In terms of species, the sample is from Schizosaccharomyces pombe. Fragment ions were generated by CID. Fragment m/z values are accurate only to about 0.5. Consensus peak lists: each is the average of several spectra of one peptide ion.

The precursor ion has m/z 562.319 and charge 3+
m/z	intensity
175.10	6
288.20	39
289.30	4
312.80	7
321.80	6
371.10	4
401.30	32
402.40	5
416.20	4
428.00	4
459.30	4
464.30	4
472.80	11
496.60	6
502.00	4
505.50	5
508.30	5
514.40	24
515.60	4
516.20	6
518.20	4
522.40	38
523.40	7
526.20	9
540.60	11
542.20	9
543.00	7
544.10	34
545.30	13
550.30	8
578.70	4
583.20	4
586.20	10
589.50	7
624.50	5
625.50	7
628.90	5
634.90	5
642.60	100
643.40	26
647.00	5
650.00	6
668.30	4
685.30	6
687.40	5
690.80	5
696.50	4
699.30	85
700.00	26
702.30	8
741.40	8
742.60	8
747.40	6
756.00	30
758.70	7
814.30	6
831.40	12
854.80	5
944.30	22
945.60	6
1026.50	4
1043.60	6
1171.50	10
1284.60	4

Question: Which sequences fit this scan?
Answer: SNLNC[+57.0215]IELVQILLR, secure

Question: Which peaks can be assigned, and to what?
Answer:
- y1, 175.10
- y2, 288.20
- y5^2+, 321.80
- y3, 401.30
- y3 M+1, 402.40
- b7^2+, 416.20
- y7^2+, 428.00
- b8^2+, 472.80
- y4, 514.40
- y4 M+1, 515.60
- b9^2+, 522.40
- b10^2+, 586.20
- y5-18, 624.50
- y5-17, 625.50
- y10^2+, 628.90
- y5, 642.60
- y5 M+1, 643.40
- b6-17, 685.30
- b12^2+, 699.30
- b6, 702.30
- y6, 741.40
- b13^2+, 756.00
- b7, 831.40
- b8, 944.30
- b9-17, 1026.50
- b9, 1043.60
- b10, 1171.50
- b11, 1284.60

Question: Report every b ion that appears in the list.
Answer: b6, b7, b8, b9, b10, b11, b12 and b13.